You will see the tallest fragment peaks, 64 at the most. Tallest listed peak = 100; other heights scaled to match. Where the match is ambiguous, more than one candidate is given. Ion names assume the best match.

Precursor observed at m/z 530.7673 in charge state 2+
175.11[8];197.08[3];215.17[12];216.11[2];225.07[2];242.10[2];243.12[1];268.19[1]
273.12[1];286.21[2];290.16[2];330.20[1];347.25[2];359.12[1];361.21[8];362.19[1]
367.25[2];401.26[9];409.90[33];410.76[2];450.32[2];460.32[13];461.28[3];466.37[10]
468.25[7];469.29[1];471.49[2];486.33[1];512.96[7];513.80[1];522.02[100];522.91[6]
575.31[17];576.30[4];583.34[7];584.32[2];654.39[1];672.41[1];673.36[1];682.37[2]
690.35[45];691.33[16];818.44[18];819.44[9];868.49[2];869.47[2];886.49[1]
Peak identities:
175.11  y1
290.16  y2
361.21  y3
460.32  y4
575.31  y5
690.35  y6
818.44  y7
409.90  y7++
466.37  y8++
486.33  b4
886.49  b8
468.25  b4-H2O
583.34  b5-H2O
215.17  a2
522.02  precursor-H2O++
362.19  y3 isotope
461.28  y4 isotope
576.30  y5 isotope
691.33  y6 isotope
819.44  y7 isotope
Rank 1: ELKDDVADR [0.99]
Modified residues: none | Theoretical neutral mass: 1059.5197 Da | Error: +0.4 ppm | Bonds covered: 8 of 8 | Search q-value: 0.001 | Observed mass: 1059.520 Da | Order not shown by the fragments: none

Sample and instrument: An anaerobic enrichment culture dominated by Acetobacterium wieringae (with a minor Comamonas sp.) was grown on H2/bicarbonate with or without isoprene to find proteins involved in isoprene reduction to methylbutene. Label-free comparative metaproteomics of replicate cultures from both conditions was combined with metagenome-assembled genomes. Sample conditions: organism: enrichment culture (Acetobacterium wieringae and Comamonas sp.); material: cells; medium: H2/bicarbonate minimal medium; treatment: isoprene; time: 10 days. Peptides were generated by digestion with trypsin. The peptide ions were fragmented by HCD; the mass spectrometer was Orbitrap Fusion Lumos. MS2 resolution: low (0.5 m/z tolerance).